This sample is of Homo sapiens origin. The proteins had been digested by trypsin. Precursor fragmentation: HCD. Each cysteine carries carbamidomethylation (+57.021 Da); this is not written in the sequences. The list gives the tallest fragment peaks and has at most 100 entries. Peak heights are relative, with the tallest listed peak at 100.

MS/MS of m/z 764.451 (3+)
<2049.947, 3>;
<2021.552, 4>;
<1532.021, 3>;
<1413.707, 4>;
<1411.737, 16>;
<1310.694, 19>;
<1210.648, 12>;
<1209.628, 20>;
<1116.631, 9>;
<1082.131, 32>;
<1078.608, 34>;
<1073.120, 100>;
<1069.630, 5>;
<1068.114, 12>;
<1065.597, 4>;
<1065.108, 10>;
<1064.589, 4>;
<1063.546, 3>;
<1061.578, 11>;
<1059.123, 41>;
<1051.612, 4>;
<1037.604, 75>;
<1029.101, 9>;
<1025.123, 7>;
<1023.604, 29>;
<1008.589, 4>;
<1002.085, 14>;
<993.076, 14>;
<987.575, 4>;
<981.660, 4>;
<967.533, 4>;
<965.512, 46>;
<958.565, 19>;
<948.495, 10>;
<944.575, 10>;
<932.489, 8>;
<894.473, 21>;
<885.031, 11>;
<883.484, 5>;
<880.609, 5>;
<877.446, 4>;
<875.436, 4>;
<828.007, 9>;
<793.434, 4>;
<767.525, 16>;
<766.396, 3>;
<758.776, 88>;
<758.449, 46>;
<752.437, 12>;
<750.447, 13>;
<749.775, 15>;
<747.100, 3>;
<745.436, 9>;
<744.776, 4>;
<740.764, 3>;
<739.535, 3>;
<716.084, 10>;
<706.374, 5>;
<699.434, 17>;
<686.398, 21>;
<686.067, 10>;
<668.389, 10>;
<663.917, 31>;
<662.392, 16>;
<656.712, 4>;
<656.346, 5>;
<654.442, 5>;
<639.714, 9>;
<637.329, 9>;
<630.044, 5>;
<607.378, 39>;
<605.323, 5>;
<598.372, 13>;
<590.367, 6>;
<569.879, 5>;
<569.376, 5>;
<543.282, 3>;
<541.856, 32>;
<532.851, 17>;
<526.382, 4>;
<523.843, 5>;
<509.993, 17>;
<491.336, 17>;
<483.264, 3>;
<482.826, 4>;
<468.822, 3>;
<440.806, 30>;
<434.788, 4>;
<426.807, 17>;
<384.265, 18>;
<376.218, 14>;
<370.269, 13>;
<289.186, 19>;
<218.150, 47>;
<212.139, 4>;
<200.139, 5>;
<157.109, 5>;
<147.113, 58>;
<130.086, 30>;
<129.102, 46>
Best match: RKLKGAILTTMLATRNFSAAK
Estimated confidence: 99%
Chemical formula: C101H179N31O27S
Intensity explained: 73%
Protein's organism: Homo sapiens
Precursor neutral mass: 2290.331 Da
Order not fixed by the main ion series: K2-K4, G5-A6
Identified fragments: y1-H2O+ = 129.102; y1-NH3+ = 130.086; y1+ = 147.113; y2-H2O+ = 200.139; y2+ = 218.150; y3+ = 289.186; y4+ = 376.218; b7++ = 384.265; b8++ = 440.806; b9-NH3++ = 482.826; y9++ = 483.264; b9++ = 491.336; b4+ = 526.382; b10-H2O++ = 532.851; b10++ = 541.856; b11-H2O++ = 598.372; y11++ = 605.323; b11++ = 607.378; y6+ = 637.329; b6+ = 654.442; b12++ = 663.917; b13++ = 699.434; y13++ = 706.374; precursor-H2O+++ = 758.449; precursor-NH3+++ = 758.776; b7+ = 767.525; y7+ = 793.434; b15++ = 828.007; y8-NH3+ = 877.446; b8+ = 880.609; y17++ = 883.484; b16++ = 885.031; y8+ = 894.473; y9-NH3+ = 948.495; b17++ = 958.565; y9+ = 965.512; b9+ = 981.660; b18-H2O++ = 993.076; b18++ = 1002.085; b19-NH3++ = 1029.101; b19++ = 1037.604; y20-H2O++ = 1059.123; y10-NH3+ = 1061.578; b20-NH3++ = 1064.589; y20++ = 1068.114; b20++ = 1073.120; y10+ = 1078.608; y11+ = 1209.628; y12+ = 1310.694; y13+ = 1411.737